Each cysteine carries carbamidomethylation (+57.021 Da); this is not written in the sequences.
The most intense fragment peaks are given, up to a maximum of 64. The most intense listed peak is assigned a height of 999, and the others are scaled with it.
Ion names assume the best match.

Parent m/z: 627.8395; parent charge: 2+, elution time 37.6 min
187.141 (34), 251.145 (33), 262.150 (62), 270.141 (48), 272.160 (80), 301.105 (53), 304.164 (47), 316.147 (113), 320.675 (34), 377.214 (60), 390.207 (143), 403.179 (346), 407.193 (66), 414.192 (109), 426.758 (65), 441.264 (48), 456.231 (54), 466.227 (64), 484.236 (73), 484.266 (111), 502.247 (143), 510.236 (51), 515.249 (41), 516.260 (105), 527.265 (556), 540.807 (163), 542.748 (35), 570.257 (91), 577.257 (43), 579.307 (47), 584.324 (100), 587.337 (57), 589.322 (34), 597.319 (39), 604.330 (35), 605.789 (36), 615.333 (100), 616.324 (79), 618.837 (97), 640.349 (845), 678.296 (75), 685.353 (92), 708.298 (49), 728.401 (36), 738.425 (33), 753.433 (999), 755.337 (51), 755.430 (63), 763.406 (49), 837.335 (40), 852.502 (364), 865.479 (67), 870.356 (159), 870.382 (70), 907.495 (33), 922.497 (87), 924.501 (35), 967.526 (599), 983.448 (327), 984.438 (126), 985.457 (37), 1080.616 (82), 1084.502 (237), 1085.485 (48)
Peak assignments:
262.150,y2 +SR
390.207,y3 +Q
527.265,y4 +H
640.349,y5 +L
320.675,y5^2
753.433,y6 +L
852.502,y7 +V
426.758,y7^2
967.526,y8 +D
484.266,y8^2
1080.616,y9 +I
540.807,y9^2
584.324,y10^2 +S
403.179,b4
502.247,b5 +V
615.333,b6 +L
865.479,b8 +LH
510.236,y4-NH3
270.141,b3-H2O
484.236,b5-H2O
597.319,b6-H2O
587.337,a6
618.837,prec-H2O^2
316.147,internal SID
Top candidate: SSIDVLLHQSR
Est. probability: 0.99
Alternative assignments: n/a
Mods: none
Share of listed intensity explained: 65%
Bonds covered: 9 of 10
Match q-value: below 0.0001
Source protein: DNA-dependent protein kinase catalytic subunit (PRKDC, P78527)
Taxon: Homo sapiens
Neutral mass: 1253.664 Da
Cleavage: one end was not made by the enzyme
Residues the ladder does not order: S10-R11

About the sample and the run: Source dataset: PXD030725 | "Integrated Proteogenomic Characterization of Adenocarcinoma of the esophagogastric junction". organism=Homo sapiens. Enzyme used for proteolysis: trypsin. The instrument was autoflex.